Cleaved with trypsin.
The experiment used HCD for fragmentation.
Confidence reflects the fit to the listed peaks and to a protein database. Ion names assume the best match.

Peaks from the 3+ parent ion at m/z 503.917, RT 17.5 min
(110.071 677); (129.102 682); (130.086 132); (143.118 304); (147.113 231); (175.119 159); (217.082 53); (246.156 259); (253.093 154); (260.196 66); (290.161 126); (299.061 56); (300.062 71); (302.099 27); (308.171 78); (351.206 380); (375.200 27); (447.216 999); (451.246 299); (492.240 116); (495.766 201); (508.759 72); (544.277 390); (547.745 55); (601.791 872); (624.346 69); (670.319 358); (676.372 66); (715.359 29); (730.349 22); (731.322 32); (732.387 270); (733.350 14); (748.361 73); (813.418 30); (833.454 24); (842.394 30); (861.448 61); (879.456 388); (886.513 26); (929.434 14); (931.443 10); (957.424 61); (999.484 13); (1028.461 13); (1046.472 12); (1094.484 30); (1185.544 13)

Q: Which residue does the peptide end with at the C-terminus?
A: The residue is arginine (R).

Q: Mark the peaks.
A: 175.119 is y1 +R; 246.156 is y2 +A; 375.200 is y3 +E; 351.206 is y6 2+ +ARV; 451.246 is y8 2+ +AE; 508.759 is y9 2+ +D; 544.277 is y10 2+ +A; 601.791 is y11 2+ +D; 670.319 is y12 2+ +H; 447.216 is y12 3+; 308.171 is b3 +GIH; 813.418 is y7-NH3; 999.484 is y9-NH3; 1185.544 is y11-NH3; 290.161 is b3-H2O; 143.118 is a2; 253.093 is internal HD; 302.099 is internal DAD; 110.071 is immonium H

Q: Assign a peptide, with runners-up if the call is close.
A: GIHDADAEARVEAR [99%]